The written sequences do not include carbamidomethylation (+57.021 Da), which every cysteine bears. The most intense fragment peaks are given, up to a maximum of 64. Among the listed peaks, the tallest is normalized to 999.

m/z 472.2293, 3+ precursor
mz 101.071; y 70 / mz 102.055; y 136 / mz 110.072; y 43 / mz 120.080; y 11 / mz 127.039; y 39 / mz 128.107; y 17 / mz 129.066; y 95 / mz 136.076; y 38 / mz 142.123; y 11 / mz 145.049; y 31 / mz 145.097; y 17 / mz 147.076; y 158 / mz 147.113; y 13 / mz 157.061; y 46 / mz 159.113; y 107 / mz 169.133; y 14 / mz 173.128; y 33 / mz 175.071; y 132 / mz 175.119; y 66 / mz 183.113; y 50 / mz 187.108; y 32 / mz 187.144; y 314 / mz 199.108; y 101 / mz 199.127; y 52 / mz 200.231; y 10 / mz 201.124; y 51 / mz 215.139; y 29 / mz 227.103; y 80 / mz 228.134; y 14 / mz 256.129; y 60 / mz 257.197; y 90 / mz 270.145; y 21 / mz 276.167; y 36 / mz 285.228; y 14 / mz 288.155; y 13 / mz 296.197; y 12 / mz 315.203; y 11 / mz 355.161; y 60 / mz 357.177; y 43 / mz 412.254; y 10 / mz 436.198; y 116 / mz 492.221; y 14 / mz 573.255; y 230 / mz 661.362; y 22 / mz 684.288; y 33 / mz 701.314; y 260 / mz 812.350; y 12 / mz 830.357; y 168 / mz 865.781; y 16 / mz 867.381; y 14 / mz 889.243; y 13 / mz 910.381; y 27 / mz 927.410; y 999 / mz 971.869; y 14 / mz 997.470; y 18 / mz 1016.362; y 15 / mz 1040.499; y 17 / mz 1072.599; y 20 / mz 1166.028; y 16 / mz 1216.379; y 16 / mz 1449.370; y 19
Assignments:
mz,ion
175.119,y1 +R
276.167,y2 +T
436.198,y3 +C
573.255,y4 +H
701.314,y5 +Q
830.357,y6 +E
927.410,y7 +P
1040.499,y8 +I
175.071,b2 +SS
684.288,y5-NH3
812.350,y6-H2O
910.381,y7-NH3
157.061,b2-H2O
256.129,b3-H2O
357.177,b4-H2O
147.076,a2
159.113,internal-SV-CO
173.128,internal-VT-CO
183.113,internal-VT-H2O
187.108,internal-SV
187.144,internal-TI-CO
199.108,internal-PE-CO
201.124,internal-VT
215.139,internal-TI
227.103,internal-PE
270.145,internal-SVT-H2O
288.155,internal-SVT
355.161,internal-PEQ
492.221,internal-PEQH
101.071,imm Q
102.055,imm E
110.072,imm H
Top hit: SSVTIPEQHCTR
How sure: 99%
PTMs: only the fixed ones
Monoisotopic mass: 1413.6671 Da
Precursor error: -0.7 ppm
Share of listed intensity explained: 84%
Backbone bonds with an ion: 9 of 11
Source protein: PUR-alpha-like protein (PUR-alpha, Q9NGC4)
Position in protein: 205-216
Organism: Schistosoma mansoni
Order not fixed by the main ion series: V3-T4

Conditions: Material from Schistosoma mansoni was analysed. Sample details: material: esophageal fragment; time: adult, 45 days after mouse infection. The proteins had been digested by trypsin.